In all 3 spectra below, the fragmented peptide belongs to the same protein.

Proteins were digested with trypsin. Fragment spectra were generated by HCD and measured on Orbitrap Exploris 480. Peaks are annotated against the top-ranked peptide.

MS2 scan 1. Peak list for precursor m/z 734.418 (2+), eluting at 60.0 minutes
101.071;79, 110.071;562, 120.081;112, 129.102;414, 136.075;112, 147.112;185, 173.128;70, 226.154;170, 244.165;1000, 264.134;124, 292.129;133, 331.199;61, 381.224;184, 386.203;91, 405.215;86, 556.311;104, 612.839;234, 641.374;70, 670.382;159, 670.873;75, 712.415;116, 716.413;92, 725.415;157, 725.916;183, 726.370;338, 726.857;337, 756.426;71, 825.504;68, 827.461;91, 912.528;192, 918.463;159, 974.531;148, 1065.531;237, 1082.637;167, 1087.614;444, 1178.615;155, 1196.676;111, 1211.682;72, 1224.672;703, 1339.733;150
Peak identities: 147.112 = y1; 244.165 = y2; 381.224 = y3; 641.374 = y5; 712.415 = y6; 825.504 = y7; 912.528 = y8; 1082.637 = y10; 1211.682 = y11; 1339.733 = y13; 386.203 = b4; 556.311 = b6; 756.426 = b8; 827.461 = b9; 974.531 = b10; 1087.614 = b11; 1224.672 = b12; 612.839 = b12^2; 129.102 = y1-H2O; 226.154 = y2-H2O; 1196.676 = a12; 725.415 = precursor-H2O^2; 110.071 = H immonium; 120.081 = F immonium; 725.916 = precursor-H2O^2+i
Suggested sequence: KGAEGLSIAFLHPK (prob. 99%)

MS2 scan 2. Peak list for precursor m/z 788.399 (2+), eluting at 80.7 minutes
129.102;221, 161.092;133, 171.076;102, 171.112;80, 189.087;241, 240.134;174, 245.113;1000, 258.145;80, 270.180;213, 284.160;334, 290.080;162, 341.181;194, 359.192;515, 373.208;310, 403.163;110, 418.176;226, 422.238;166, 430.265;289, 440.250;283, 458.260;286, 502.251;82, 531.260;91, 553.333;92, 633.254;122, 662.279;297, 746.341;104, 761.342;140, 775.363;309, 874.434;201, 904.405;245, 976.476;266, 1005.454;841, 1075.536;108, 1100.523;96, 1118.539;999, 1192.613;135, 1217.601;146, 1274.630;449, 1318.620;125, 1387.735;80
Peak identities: 245.113 = y2; 373.208 = y3; 502.251 = y4; 662.279 = y5; 775.363 = y6; 904.405 = y7; 1005.454 = y8; 1118.539 = y9; 1217.601 = y10; 1274.630 = y11; 189.087 = b2; 359.192 = b4; 458.260 = b5; 1100.523 = y9-H2O; 171.076 = b2-H2O; 284.160 = b3-H2O; 341.181 = b4-H2O; 440.250 = b5-H2O; 553.333 = b6-H2O; 161.092 = a2; 430.265 = a5; 171.112 = int. LG; 240.134 = int. EK-H2O; 258.145 = int. EK; 270.180 = int. LGV; 290.080 = int. C(+57.02)E; 403.163 = int. ELC(+57.02); 418.176 = int. C(+57.02)EK; 531.260 = int. LC(+57.02)EK
Suggested sequence: STLGVLTELC(+57.02)EKPE (prob. 99%)

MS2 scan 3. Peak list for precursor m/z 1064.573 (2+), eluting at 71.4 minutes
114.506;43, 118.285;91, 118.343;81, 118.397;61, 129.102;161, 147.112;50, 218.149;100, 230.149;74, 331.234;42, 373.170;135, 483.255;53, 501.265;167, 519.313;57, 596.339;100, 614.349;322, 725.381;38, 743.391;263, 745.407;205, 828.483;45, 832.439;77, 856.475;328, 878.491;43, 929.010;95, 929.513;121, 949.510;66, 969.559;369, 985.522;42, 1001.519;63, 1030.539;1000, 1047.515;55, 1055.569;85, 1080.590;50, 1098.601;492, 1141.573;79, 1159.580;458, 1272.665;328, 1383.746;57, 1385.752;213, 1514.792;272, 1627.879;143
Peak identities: 147.112 = y1; 218.149 = y2; 331.234 = y3; 519.313 = y5; 745.407 = y7; 832.439 = y8; 1030.539 = y10; 1159.580 = y11; 1272.665 = y12; 1385.752 = y13; 1514.792 = y14; 1627.879 = y15; 878.491 = y16^2; 929.010 = y17^2; 373.170 = b4; 501.265 = b5; 614.349 = b6; 743.391 = b7; 856.475 = b8; 969.559 = b9; 1098.601 = b10; 1141.573 = y11-H2O; 483.255 = b5-H2O; 596.339 = b6-H2O; 725.381 = b7-H2O; 1080.590 = b10-H2O; 129.102 = a2; 828.483 = a8; 1055.569 = precursor-H2O^2; 230.149 = int. TK; 929.513 = y17^2+i
Suggested sequence: VGDTKIELLEPTSPESTIAK (prob. 99%)

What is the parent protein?
Methylmalonyl-CoA epimerase (mce, A0AB37MDU6, Bacteroides intestinalis).

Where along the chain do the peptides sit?
VGDTKIELLEPTSPESTIAK (49-68), KGAEGLSIAFLHPK (109-122), STLGVLTELCEKPE (123-136).

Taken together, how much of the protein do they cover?
Of the 136 residues in the protein, the peptides cover 48, or 35%.